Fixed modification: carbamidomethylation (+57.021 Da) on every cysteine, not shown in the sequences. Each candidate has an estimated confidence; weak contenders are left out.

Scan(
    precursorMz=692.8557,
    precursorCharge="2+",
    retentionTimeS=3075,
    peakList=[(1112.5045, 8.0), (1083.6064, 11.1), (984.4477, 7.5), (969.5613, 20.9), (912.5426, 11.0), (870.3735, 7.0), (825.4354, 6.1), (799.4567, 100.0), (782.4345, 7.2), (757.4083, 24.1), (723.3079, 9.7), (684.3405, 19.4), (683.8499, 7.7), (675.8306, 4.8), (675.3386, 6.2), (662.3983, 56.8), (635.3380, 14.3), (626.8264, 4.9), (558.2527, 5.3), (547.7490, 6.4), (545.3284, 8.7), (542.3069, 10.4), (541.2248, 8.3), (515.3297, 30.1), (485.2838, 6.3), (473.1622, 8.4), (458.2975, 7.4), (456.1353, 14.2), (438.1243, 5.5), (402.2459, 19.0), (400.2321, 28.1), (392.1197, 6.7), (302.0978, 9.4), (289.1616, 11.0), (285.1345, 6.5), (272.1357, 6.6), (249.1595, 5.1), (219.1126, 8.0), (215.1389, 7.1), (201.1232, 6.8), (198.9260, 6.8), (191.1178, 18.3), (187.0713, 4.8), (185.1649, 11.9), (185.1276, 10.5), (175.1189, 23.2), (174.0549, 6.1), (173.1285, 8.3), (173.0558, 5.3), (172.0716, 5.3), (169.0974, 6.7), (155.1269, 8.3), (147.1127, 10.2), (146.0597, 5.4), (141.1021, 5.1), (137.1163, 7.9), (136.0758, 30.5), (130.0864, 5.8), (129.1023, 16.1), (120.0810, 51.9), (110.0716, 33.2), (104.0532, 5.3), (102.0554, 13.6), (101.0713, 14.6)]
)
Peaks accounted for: 102.0554 = immonium E; 110.0716 = immonium H; 120.0810 = immonium F; 172.0716 = int NG; 173.0558 = b_2; 175.1189 = y_1; 187.0713 = int GE; 272.1357 = y_2-NH3; 285.1345 = int HF; 289.1616 = y_2; 302.0978 = b_3; 400.2321 = y_6 2+; 402.2459 = y_3; 456.1353 = b_5-NH3; 473.1622 = b_5; 485.2838 = y_8 2+; 515.3297 = y_4; 542.3069 = y_9 2+; 626.8264 = y_11-NH3 2+; 635.3380 = y_11 2+; 662.3983 = y_5; 683.8499 = prec-H2O 2+; 684.3405 = prec-NH3 2+; 723.3079 = b_7; 782.4345 = y_6-NH3; 799.4567 = y_6; 870.3735 = b_8; 912.5426 = y_7; 969.5613 = y_8; 1083.6064 = y_9
Proposed peptide: N[Deamidated]GENGIHFLLNR (confidence 90%)
Elemental formula: C60H93N19O19
Monoisotopic mass: 1383.6895 Da
Precursor error: +5.3 ppm
Intensity explained: 64%
Cleavages seen: 11 of 11
Protein match: G-rich sequence factor 1 (GRSF1, Q12849)
Location: 177-188
Organism: Homo sapiens
Stretches of unproven order: none

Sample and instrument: Material from Homo sapiens was analysed. Sample conditions: strain: HEK293; material: cells; extract: total proteome; method: SILAC labelling; fraction: 03. Digest: trypsin. MS2 fragmentation method: HCD.